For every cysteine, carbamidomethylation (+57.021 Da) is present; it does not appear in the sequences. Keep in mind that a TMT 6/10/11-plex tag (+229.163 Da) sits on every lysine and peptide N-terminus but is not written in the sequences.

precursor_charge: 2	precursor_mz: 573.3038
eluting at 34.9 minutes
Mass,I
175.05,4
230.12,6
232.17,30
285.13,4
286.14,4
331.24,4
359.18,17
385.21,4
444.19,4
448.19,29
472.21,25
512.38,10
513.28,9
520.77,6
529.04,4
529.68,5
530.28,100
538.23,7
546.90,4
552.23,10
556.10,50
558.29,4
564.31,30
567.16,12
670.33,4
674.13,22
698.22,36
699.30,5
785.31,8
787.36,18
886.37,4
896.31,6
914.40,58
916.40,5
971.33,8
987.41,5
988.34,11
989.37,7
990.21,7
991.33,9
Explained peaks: 175.05 -> y1 +R; 232.17 -> y2 +G; 448.19 -> y4 +SE; 674.13 -> y6 +PE; 787.36 -> y7 +L; 359.18 -> b1 +E; 472.21 -> b2 +L; 698.22 -> b4 +PE; 785.31 -> b5 +S; 914.40 -> b6 +E; 971.33 -> b7 +G; 385.21 -> y7-H2O++; 552.23 -> b3-NH3; 896.31 -> b6-H2O; 331.24 -> a1; 444.19 -> a2; 670.33 -> a4; 886.37 -> a6; 564.31 -> parent-H2O++; 699.30 -> b4 M+1
Peptide matches:
1. ELPESEGR (prob. 0.99)
Mods: only the fixed ones; Chemical formula: C45[13C]4H81N12[15N]O18; Monoisotopic mass: 1144.5927 Da; Precursor mass error: +0.3 ppm; Share of listed intensity explained: 55%; Bond coverage: 6 of 7; From protein: SH2 domain-containing protein 5 (Sh2d5, Q8JZW5); Location: 216-223; Observed mass: 1144.593 Da

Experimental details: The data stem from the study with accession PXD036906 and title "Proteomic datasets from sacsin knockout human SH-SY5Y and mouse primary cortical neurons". The sample derives from Mus musculus. Proteins were subjected to digestion with trypsin. The data were collected using CID fragmentation. The fragment scans are low resolution (about ±0.5 m/z).